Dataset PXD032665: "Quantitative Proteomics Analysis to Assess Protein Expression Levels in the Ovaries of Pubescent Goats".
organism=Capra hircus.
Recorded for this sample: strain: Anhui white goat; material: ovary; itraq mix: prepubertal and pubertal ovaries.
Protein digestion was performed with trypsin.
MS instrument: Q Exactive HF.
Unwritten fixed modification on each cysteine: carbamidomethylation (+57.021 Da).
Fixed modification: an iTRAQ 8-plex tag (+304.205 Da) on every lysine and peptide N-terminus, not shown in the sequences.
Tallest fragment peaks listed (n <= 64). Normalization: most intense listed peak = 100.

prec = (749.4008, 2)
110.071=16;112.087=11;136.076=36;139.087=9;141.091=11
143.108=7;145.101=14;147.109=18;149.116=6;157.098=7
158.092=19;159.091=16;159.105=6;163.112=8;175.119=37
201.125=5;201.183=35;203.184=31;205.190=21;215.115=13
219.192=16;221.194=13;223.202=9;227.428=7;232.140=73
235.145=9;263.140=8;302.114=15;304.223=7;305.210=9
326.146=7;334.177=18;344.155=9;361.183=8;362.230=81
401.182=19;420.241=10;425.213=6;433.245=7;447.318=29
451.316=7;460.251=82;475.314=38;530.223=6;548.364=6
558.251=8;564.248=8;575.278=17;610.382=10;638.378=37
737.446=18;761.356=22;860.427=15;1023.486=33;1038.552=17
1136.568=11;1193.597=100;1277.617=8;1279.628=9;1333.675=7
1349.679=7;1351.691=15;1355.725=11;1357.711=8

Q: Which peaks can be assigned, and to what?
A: 175.119: y1; 232.140: y2; 361.183: y3; 460.251: y4; 575.278: y5; 761.356: y6; 860.427: y7; 1023.486: y8; 1136.568: y9; 362.230: b1; 475.314: b2; 638.378: b3; 737.446: b4; 1038.552: b6; 158.092: y1-17; 215.115: y2-17; 344.155: y3-17; 558.251: y5-17; 447.318: a2; 610.382: a3; 235.145: YV-28 internal; 263.140: YV internal; 302.114: WD internal; 401.182: VWD internal; 530.223: WDVE internal; 564.248: YVWD internal; 112.087: imm(R-17); 136.076: imm(Y); 159.091: imm(W); 305.210: whole tag

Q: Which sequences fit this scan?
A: GIYVWDVEGR (prob. 99%)

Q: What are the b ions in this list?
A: b1, b2, b3, b4 and b6.